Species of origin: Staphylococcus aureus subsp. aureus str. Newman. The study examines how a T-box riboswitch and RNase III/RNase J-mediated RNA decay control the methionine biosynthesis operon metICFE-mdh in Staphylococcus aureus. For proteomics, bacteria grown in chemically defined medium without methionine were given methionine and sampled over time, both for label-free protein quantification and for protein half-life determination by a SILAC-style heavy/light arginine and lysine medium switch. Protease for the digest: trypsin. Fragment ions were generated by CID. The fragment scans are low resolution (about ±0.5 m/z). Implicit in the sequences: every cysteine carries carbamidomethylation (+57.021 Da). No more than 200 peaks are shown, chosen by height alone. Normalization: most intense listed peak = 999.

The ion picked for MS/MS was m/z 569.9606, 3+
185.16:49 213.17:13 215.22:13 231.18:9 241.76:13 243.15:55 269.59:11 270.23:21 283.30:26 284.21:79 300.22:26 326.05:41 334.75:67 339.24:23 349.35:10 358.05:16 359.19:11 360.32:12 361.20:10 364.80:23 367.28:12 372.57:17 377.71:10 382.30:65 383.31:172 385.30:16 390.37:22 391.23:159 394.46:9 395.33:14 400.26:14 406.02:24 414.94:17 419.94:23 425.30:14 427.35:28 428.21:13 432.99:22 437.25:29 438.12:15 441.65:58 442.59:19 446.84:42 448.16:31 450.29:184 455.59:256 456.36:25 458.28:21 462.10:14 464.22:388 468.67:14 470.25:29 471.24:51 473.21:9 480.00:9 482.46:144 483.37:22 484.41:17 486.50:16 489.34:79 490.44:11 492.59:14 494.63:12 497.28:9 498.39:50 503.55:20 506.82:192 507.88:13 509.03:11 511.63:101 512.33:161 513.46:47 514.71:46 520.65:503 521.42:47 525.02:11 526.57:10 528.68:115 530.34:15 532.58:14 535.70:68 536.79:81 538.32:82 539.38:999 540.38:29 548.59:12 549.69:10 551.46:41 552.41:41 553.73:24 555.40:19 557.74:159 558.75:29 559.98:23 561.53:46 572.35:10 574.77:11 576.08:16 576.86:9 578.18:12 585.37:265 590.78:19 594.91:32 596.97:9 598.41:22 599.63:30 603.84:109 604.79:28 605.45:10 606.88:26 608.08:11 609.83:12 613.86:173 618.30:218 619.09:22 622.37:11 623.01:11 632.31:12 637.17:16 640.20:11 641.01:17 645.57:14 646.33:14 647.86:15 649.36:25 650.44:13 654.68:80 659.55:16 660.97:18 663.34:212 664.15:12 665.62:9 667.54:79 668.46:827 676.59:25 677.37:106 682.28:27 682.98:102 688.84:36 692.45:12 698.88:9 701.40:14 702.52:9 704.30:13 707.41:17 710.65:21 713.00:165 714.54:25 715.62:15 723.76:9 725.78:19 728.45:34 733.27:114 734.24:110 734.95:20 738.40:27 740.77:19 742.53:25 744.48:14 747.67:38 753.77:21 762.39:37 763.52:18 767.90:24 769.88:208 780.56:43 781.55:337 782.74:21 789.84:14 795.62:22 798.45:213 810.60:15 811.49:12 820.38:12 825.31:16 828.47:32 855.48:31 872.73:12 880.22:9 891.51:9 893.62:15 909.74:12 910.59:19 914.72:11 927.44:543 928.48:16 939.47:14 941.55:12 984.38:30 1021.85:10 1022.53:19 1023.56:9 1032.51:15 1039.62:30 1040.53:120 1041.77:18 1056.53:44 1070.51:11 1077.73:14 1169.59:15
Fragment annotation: 185.16: y1 +R[Label:13C(6)15N(4)]; 284.21: y2 +V; 383.31: y3 +V; 482.46: y4 +V; 539.38: y5 +G; 668.46: y6 +E; 781.55: y7 +I; 391.23: y7++; 498.39: y9++ +DV; 470.25: b4; 828.47: b7 +END; 927.44: b8 +V; 464.22: b8++; 1040.53: b9 +I; 520.65: b9++; 585.37: b10++ +E; 613.86: b11++ +G; 663.34: b12++ +V; 713.00: b13++ +V; 483.37: y4 13C; 540.38: y5 13C; 782.74: y7 13C; 928.48: b8 13C
Peptide: GQFHENDVIEGVVVR[Label:13C(6)15N(4)]
Probability correct: 99%
Modifications: a heavy SILAC label on R15; Backbone bonds with an ion: 10 of 14; Order not fixed by the main ion series: G1-H4, E5-N6